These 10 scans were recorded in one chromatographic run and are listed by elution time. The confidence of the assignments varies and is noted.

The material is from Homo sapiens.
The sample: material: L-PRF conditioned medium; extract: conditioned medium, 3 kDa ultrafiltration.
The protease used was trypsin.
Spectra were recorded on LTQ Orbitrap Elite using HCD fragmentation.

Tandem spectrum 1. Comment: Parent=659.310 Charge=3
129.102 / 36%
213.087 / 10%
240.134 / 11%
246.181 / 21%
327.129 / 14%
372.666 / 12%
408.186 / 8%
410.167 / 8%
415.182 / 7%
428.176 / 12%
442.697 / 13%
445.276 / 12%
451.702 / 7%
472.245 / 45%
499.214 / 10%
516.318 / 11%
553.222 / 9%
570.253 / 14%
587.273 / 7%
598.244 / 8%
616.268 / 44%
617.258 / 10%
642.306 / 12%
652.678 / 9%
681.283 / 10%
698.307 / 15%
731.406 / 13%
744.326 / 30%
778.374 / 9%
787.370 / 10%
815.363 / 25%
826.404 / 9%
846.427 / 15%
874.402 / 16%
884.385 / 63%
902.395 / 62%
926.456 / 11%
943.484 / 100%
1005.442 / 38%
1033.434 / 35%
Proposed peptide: ERNTDQASMPE(+57.02)NTVAQK - possible
Fragment annotation: 129.102 -> y1-H2O | 372.666 -> b6^2 | 408.186 -> b7^2 | 442.697 -> b8-H2O^2 | 445.276 -> y4 | 451.702 -> b8^2 | 472.245 -> y8^2 | 499.214 -> PE(+57.02)NT internal | 616.268 -> b5 | 744.326 -> b6 | 787.370 -> a7 | 815.363 -> b7 | 846.427 -> y7 | 874.402 -> a8 | 884.385 -> b8-H2O | 902.395 -> b8 | 926.456 -> y8-NH3 | 943.484 -> y8 | 1005.442 -> a9 | 1033.434 -> b9

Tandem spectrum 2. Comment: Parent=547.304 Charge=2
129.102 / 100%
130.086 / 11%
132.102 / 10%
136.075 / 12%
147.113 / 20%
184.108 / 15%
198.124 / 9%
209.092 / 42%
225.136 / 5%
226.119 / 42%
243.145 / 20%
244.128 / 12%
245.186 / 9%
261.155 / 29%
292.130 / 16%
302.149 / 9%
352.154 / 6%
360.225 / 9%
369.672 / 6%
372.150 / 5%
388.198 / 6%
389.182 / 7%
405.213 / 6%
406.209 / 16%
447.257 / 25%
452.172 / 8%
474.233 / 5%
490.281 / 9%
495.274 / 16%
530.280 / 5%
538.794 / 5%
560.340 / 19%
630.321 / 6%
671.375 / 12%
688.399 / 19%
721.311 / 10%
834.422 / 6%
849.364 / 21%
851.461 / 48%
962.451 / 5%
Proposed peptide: NKYQISVNK - confident
Calculated monoisotopic mass: 1092.5928 Da | Bond coverage: 8 of 8 | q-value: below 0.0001 | Protein match: Fibrinogen beta chain (FGB, P02675)
Fragment annotation: 129.102 -> y1-H2O | 130.086 -> y1-NH3 | 136.075 -> Y immonium | 147.113 -> y1 | 225.136 -> b2-H2O | 226.119 -> b2-NH3 | 243.145 -> b2 | 244.128 -> y2-NH3 | 261.155 -> y2 | 292.130 -> YQ internal | 360.225 -> y3 | 388.198 -> b3-H2O | 389.182 -> b3-NH3 | 405.213 -> YQI internal | 406.209 -> b3 | 447.257 -> y4 | 490.281 -> y8^2 | 538.794 -> prec-NH3^2 | 560.340 -> y5 | 630.321 -> b5-NH3 | 671.375 -> y6-NH3 | 688.399 -> y6 | 851.461 -> y7

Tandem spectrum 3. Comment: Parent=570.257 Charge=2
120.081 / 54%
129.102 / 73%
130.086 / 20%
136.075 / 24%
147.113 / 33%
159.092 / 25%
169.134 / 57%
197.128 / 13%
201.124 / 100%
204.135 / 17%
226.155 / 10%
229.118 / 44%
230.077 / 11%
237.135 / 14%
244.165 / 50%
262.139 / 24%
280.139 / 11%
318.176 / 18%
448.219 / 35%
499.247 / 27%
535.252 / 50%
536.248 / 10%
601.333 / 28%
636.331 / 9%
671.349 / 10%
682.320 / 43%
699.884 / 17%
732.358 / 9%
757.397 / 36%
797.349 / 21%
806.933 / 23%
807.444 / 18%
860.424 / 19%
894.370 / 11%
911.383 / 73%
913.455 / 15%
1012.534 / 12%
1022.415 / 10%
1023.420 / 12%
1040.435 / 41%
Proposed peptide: VENDFSWDK - confident
Calculated monoisotopic mass: 1138.4931 Da | Bond coverage: 8 of 8 | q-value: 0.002 | Protein match: Integrin alpha-IIb (ITGA2B, P08514)
Fragment annotation: 120.081 -> F immonium | 129.102 -> y1-H2O | 130.086 -> y1-NH3 | 147.113 -> y1 | 159.092 -> W immonium | 201.124 -> a2 | 229.118 -> b2 | 230.077 -> ND internal | 262.139 -> y2 | 448.219 -> y3 | 535.252 -> y4 | 682.320 -> y5 | 797.349 -> y6 | 894.370 -> y7-NH3 | 911.383 -> y7 | 1022.415 -> y8-H2O | 1023.420 -> y8-H2O isotope | 1040.435 -> y8

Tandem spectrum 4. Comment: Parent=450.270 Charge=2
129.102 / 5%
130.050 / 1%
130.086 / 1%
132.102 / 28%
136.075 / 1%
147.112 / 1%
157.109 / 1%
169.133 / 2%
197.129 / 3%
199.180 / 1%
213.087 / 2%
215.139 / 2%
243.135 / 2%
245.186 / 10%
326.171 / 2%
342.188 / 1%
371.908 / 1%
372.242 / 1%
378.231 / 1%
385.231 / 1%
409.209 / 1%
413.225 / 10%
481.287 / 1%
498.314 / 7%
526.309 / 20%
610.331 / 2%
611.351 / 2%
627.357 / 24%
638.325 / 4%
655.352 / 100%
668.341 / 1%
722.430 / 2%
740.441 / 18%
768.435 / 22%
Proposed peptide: RQGALELI - confident
Calculated monoisotopic mass: 898.5236 Da | Bond coverage: 5 of 7 | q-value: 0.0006 | Protein match: Complement C3 (C3, P01024)
Fragment annotation: 132.102 -> y1 | 215.139 -> LE-CO internal | 243.135 -> LE internal | 245.186 -> y2 | 342.188 -> b3 | 385.231 -> a4 | 413.225 -> b4 | 498.314 -> a5 | 526.309 -> b5 | 627.357 -> a6 | 638.325 -> b6-NH3 | 655.352 -> b6 | 740.441 -> a7 | 768.435 -> b7

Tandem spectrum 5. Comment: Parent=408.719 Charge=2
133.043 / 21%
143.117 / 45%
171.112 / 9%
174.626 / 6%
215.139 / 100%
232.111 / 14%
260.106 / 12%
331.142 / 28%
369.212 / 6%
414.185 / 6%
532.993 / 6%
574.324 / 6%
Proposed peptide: GLC(+57.02)VATPV - possible
Fragment annotation: 133.043 -> C(cam) immonium | 143.117 -> a2 | 171.112 -> b2 | 215.139 -> y2 | 232.111 -> C(+57.02)V-CO internal | 260.106 -> C(+57.02)V internal | 331.142 -> b3 | 369.212 -> y4-H2O

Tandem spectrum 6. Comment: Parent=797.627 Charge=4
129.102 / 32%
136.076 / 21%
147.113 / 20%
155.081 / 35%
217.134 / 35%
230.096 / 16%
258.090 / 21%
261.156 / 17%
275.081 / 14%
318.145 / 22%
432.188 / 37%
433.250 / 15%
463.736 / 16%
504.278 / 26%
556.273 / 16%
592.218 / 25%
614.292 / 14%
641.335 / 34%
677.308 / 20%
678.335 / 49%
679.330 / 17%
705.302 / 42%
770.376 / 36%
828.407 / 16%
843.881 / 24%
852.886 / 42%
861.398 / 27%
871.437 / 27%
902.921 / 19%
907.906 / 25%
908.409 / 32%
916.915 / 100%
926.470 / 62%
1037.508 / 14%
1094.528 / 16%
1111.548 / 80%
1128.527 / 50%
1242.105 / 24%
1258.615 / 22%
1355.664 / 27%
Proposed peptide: PGYNC(+57.02)LPC(+57.02)PPRFTGSQPFGQGVEHATANK - confident
Calculated monoisotopic mass: 3186.4764 Da | Bond coverage: 15 of 28 | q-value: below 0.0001 | Protein match: Thrombospondin-1 (THBS1, P07996)
Fragment annotation: 129.102 -> y1-H2O | 136.076 -> Y immonium | 147.113 -> y1 | 155.081 -> b2 | 230.096 -> PC(+57.02)-CO internal | 258.090 -> PC(+57.02) internal | 261.156 -> y2 | 275.081 -> NC(+57.02) internal | 318.145 -> b3 | 432.188 -> b4 | 463.736 -> y9^2 | 504.278 -> y5 | 556.273 -> y11^2 | 592.218 -> b5 | 641.335 -> y6 | 677.308 -> a6 | 678.335 -> y13^2 | 705.302 -> b6 | 770.376 -> y7 | 828.407 -> y23^3 | 843.881 -> b15-H2O^2 | 852.886 -> b15^2 | 907.906 -> b16-H2O^2 | 908.409 -> b16-NH3^2 | 916.915 -> b16^2 | 926.470 -> y9 | 1037.508 -> y10-NH3 | 1094.528 -> y11-NH3 | 1111.548 -> y11 | 1242.105 -> y23^2 | 1258.615 -> y12 | 1355.664 -> y13

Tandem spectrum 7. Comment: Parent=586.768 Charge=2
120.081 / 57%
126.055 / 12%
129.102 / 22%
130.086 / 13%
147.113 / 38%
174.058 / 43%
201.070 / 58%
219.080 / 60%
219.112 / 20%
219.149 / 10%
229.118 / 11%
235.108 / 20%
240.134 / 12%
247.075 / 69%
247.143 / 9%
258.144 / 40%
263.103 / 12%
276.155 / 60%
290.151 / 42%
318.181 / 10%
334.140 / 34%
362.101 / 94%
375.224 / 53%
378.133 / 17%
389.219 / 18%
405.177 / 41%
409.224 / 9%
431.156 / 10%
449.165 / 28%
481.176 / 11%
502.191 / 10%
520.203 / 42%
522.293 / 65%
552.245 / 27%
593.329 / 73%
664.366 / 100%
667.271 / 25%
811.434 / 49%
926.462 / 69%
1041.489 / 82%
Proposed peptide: MDDFAAFVEK - confident
Calculated monoisotopic mass: 1171.5220 Da | Bond coverage: 9 of 9 | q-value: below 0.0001 | Protein match: Albumin (ALB, P02768)
Fragment annotation: 120.081 -> F immonium | 129.102 -> y1-H2O | 130.086 -> y1-NH3 | 147.113 -> y1 | 219.080 -> a2 | 219.112 -> FA internal | 219.149 -> FV-CO internal | 229.118 -> VE internal | 235.108 -> DF-CO internal | 247.075 -> b2 | 247.143 -> FV internal | 258.144 -> y2-H2O | 263.103 -> DF internal | 276.155 -> y2 | 290.151 -> FAA internal | 318.181 -> AFV internal | 334.140 -> DFA internal | 362.101 -> b3 | 375.224 -> y3 | 389.219 -> AAFV internal | 405.177 -> DFAA internal | 449.165 -> DDFA internal | 522.293 -> y4 | 593.329 -> y5 | 664.366 -> y6 | 811.434 -> y7 | 926.462 -> y8 | 1041.489 -> y9

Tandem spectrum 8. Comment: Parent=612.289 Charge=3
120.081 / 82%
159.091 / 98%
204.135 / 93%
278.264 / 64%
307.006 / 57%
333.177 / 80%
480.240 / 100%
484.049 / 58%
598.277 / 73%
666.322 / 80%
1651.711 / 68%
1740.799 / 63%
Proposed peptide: TAGPEAALEAEEWFEGK - probable
Calculated monoisotopic mass: 1833.8421 Da | Bond coverage: 5 of 16 | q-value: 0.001 | Protein match: Coronin-1C (CORO1C, Q9ULV4)
Fragment annotation: 120.081 -> F immonium | 159.091 -> W immonium | 204.135 -> y2 | 333.177 -> y3 | 480.240 -> y4 | 598.277 -> b7 | 666.322 -> y5

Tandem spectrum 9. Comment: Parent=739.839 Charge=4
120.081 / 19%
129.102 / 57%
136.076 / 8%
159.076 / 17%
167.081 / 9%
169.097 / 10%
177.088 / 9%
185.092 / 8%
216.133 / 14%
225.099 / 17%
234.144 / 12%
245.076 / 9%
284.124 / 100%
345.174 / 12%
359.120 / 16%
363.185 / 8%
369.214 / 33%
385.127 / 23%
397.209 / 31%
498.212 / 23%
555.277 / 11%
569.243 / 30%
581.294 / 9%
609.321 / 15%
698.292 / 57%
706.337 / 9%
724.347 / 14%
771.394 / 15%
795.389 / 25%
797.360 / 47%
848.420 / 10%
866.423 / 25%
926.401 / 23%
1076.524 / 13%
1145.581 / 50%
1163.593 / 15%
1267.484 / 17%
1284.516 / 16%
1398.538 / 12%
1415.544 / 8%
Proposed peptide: SHC(+57.02)IAEVENDEMPADLPS(-18.01)LAADFVESK - possible; alternatively SHC(+57.02)IAEVENDEMPAD(-18.01)LPSLAADFVESK - unlikely
Same sequence; the site is what is uncertain.
Protein match: Albumin (ALB, P02768)
Fragment annotation (top candidate): 120.081 -> F immonium | 129.102 -> y1-H2O | 167.081 -> PS(-18.01) internal | 169.097 -> PA internal | 216.133 -> y2-H2O | 225.099 -> b2 | 234.144 -> y2 | 245.076 -> DE internal | 284.124 -> PAD internal | 345.174 -> y3-H2O | 359.120 -> END internal | 363.185 -> y3 | 385.127 -> b3 | 397.209 -> PADL internal | 498.212 -> b4 | 569.243 -> b5 | 609.321 -> y5 | 698.292 -> b6 | 706.337 -> y6-H2O | 724.347 -> y6 | 771.394 -> y15^2 | 795.389 -> y7 | 797.360 -> b7 | 848.420 -> y8-H2O | 866.423 -> y8 | 926.401 -> b8 | 1145.581 -> y11 | 1267.484 -> b11-NH3 | 1284.516 -> b11 | 1398.538 -> b12-NH3 | 1415.544 -> b12

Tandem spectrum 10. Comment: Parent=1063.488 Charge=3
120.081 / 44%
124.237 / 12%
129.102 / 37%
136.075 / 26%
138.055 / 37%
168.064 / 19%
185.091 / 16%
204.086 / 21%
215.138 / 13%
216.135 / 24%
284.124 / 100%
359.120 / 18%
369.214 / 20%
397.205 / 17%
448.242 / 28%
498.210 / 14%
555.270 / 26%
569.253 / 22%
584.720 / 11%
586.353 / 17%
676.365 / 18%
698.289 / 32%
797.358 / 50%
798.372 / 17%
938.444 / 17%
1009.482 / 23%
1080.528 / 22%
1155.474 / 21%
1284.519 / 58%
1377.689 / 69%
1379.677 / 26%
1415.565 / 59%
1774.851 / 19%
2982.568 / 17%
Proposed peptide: SHC(+57.02)IAEVENDEMPADLPSLAADFVESKDV - probable
Calculated monoisotopic mass: 3187.4326 Da | Bond coverage: 12 of 28 | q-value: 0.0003 | Protein match: Albumin (ALB, P02768)
Fragment annotation: 120.081 -> F immonium | 185.091 -> PS internal | 216.135 -> SK internal | 284.124 -> PAD internal | 359.120 -> END internal | 369.214 -> PSLA internal | 397.205 -> PADL internal | 448.242 -> y4 | 498.210 -> b4 | 569.253 -> b5 | 698.289 -> b6 | 797.358 -> b7 | 938.444 -> y8 | 1009.482 -> y9 | 1080.528 -> y10 | 1155.474 -> b10 | 1284.519 -> b11 | 1377.689 -> y13 | 1415.565 -> b12